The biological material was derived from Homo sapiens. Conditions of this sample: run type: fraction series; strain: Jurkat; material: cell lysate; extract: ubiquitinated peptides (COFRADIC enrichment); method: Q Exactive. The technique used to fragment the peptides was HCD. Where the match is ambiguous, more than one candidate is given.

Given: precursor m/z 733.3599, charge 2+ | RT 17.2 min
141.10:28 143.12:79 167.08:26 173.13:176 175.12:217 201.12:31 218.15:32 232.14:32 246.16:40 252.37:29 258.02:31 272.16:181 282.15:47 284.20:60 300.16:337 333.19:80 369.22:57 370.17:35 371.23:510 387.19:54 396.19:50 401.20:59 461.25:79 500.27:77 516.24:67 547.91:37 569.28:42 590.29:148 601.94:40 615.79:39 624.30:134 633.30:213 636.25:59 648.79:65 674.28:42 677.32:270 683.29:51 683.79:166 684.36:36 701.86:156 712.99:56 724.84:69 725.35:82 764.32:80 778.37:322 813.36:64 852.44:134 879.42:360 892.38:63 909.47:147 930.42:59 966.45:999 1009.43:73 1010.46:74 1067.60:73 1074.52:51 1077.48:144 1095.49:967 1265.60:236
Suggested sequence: SLK(ac)ESTTSEQSAR
Certainty: 85%
Other possibilities: (ac)-SLKESTTSEQSAR (prob. 15%)
The fragments leave the site open.
PTMs: acetylation on K3; Elemental formula: C58H100N18O26; Calculated mass: 1464.7056 Da; Explained intensity: 74%; Backbone bonds with an ion: 11 of 12; From protein: ATP synthase F(1) complex subunit gamma, mitochondrial (ATP5F1C, P36542); Organism: Homo sapiens; Neutral mass: 1464.705 Da
Fragment ions (top candidate): imm K(ac) (143.12); a2 (173.13); y1 (175.12); b2 (201.12); y2 (246.16); internal K(ac)E-CO (272.16); internal K(ac)E-H2O (282.15); internal LK(ac) (284.20); internal K(ac)E (300.16); y3 (333.19); b3 (371.23); internal K(ac)ES (387.19); y4 (461.25); b4 (500.27); y5 (590.29); y11-H2O^2 (624.30); y11^2 (633.30); y6 (677.32); prec-NH3^2 (724.84); prec-NH3^2+i (725.35); y7 (778.37); y8 (879.42); y9 (966.45); y10-H2O (1077.48); y10 (1095.49); y11 (1265.60)